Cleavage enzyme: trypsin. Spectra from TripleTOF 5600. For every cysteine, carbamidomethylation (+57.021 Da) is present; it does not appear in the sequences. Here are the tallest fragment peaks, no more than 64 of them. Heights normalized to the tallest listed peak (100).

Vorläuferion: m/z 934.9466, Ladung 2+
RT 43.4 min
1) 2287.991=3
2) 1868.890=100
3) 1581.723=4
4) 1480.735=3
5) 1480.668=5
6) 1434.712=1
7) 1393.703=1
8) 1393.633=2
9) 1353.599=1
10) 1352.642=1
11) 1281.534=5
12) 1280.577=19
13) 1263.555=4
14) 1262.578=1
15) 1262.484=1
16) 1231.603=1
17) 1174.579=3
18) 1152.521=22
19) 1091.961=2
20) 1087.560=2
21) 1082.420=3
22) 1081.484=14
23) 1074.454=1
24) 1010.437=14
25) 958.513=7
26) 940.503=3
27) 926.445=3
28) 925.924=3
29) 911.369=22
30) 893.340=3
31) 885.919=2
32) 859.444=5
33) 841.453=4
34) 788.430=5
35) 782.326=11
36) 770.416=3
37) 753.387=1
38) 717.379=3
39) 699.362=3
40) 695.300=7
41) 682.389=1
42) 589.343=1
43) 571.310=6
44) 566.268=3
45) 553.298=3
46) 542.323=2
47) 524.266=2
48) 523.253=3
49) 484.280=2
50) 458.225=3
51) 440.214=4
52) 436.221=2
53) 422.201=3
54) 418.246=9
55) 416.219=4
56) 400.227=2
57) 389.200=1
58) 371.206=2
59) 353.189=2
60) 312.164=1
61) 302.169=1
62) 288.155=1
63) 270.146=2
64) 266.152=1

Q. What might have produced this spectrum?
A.
1) SSLTSLQAAVESGDSSSSR (very strong)

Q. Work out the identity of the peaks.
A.
| m/z | ion |
|---|---|
| 270.146 | b3-H2O |
| 288.155 | b3 |
| 302.169 | internal SLT |
| 389.200 | b4 |
| 436.221 | y4 |
| 458.225 | b5-H2O |
| 523.253 | y5 |
| 571.310 | b6-H2O |
| 695.300 | y7 |
| 699.362 | b7-H2O |
| 717.379 | b7 |
| 770.416 | b8-H2O |
| 782.326 | y8 |
| 788.430 | b8 |
| 841.453 | b9-H2O |
| 859.444 | b9 |
| 911.369 | y9 |
| 925.924 | p-H2O 2+ |
| 926.445 | p-NH3 2+ |
| 940.503 | b10-H2O |
| 958.513 | b10 |
| 1010.437 | y10 |
| 1081.484 | y11 |
| 1087.560 | b11 |
| 1152.521 | y12 |
| 1174.579 | b12 |
| 1231.603 | b13 |
| 1262.578 | y13-H2O |
| 1263.555 | y13-NH3 |
| 1280.577 | y13 |
| 1393.633 | y14 |
| 1480.668 | y15 |
| 1581.723 | y16 |
| 1868.890 | p |